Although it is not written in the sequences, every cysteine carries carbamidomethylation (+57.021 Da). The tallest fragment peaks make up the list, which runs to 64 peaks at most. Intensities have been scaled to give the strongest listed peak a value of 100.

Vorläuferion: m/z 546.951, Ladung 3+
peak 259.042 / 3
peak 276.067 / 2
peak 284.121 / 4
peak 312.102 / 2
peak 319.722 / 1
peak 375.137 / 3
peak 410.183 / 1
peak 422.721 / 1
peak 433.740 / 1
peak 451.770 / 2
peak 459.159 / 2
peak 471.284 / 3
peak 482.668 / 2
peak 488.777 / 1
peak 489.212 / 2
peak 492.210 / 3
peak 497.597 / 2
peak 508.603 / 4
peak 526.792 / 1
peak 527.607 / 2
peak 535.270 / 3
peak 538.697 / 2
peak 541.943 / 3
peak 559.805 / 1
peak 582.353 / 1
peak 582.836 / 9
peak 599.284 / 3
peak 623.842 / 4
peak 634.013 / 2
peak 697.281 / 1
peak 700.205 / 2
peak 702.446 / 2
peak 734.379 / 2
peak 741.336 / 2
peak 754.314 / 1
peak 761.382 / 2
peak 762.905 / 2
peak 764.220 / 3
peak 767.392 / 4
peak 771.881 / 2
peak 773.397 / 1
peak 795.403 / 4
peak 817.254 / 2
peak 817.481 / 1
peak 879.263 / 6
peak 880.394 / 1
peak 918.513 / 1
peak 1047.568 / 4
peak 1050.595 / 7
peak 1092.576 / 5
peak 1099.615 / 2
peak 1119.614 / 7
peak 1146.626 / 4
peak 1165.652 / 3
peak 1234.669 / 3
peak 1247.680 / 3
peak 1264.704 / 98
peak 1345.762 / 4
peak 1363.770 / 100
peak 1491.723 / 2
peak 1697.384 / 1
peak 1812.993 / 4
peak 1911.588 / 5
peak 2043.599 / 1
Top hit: DCVTLVRPVHDEAK 0.90
Theoretical neutral mass: 1637.8195 Da
Share of listed intensity explained: 63%
Bonds covered: 5 of 13
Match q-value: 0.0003
Precursor neutral mass: 1637.831 Da
Peak annotations: 1363.770 y12+, 1264.704 y11+, 1146.626 y10-NH3+, 795.403 y7+, 623.842 y11-H2O++, 508.603 y13+++, 1345.762 y12-H2O+, 1247.680 y11-NH3+, 375.137 b3+, 599.284 y5+, 276.067 b2+, 422.721 b7++

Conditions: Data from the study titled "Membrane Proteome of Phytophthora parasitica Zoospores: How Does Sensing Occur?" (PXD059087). Species sampled: Phytophthora nicotianae. Conditions of this sample: material: zoospore flagella membrane fraction; time: zoospore stage; medium: V8 liquid medium, then 2% water agar for 7 days, zoospores released in water; extract: membrane-enriched (Mem-PER), SDS-PAGE gel band in-gel tryptic digest. Proteins were digested with trypsin. What were the spectra measured on? timsTOF Pro.